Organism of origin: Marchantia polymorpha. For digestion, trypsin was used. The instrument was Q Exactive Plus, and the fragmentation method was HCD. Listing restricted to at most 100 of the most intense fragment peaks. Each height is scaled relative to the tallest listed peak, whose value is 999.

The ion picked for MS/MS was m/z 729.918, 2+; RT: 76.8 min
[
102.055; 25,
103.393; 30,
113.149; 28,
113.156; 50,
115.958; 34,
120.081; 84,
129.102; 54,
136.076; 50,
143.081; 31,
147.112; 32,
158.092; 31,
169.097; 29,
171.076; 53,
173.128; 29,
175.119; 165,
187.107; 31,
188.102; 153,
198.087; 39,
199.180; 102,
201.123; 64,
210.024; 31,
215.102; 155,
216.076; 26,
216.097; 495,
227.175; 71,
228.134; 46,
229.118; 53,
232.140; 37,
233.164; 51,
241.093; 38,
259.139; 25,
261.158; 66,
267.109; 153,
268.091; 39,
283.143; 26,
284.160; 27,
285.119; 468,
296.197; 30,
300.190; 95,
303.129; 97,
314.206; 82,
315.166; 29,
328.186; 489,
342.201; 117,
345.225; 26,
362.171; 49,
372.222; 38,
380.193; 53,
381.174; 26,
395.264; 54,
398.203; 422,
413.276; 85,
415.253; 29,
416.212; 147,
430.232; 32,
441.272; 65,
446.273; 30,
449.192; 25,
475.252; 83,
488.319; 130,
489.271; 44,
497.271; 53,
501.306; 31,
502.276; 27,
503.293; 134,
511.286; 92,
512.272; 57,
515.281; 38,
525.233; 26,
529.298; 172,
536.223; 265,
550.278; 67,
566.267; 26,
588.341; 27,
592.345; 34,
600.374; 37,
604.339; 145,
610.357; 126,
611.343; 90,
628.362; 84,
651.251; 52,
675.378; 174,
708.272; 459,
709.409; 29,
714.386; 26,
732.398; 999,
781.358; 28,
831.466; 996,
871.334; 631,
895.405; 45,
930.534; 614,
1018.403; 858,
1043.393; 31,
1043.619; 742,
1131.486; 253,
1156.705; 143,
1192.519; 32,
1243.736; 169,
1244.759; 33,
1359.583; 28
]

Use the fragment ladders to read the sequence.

The 2+ precursor ion, m/z 729.918, has neutral mass 1457.821 Da.

For the y series, read from the C-terminus and start from water plus a proton (19.018):
y1 175.119: +156.101 = R
y2 232.140: +57.021 = G
y3 345.225: +113.085 = L/I
y4 446.273: +101.048 = T
y5 503.293: +57.020 = G
y6 604.339: +101.046 = T
y7 675.378: +71.039 = A
y8 732.398: +57.020 = G
y9 831.466: +99.068 = V
y10 930.534: +99.068 = V
y11 1043.619: +113.085 = L/I
y12 1156.705: +113.086 = L/I
y13 1243.736: +87.031 = S
Step from the last y ion to MH+: 215.09 = possibly N + T, or Q + S (order not shown)

b ladder, starting at 1.007 for a proton, read from the N-terminus:
b2 216.097: +215.090 = possibly N + T, or Q + S (order not shown)
b3 303.129: +87.032 = S
b4 416.212: +113.083 = L/I
b5 529.298: +113.086 = L/I
b6 628.362: +99.064 = V

These steps get as far as [gap 215.090]SLLVVGATGTLGR, leaving the gaps open. L stands for leucine or isoleucine, which have the same mass.

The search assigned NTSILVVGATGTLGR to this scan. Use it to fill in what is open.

The gap of 215.090 is NT, calculated 215.091.
Total: 1457.820 Da calculated, 1457.821 Da from the precursor.

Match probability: 0.99
Assignments: y1-NH3 158.092, int SI-CO 173.128, y1 175.119, a2 188.102, b2-H2O 198.087, int IL-CO 199.180, int SI 201.123, b2 216.097, int IL 227.175, int VGA 228.134, y2 232.140, b3-H2O 285.119, int SIL-H2O 296.197, b3 303.129, int SIL 314.206, y3 345.225, b4-H2O 398.203, int SILV 413.276, int TSIL 415.253, b4 416.212, y4 446.273, y5 503.293, b5-H2O 511.286, b5-NH3 512.272, b5 529.298, a6 600.374, y6 604.339, b6-H2O 610.357, b6-NH3 611.343, b6 628.362, y7 675.378, y8-H2O 714.386, y8 732.398, y9 831.466, y10 930.534, y11 1043.619, y12 1156.705, y13 1243.736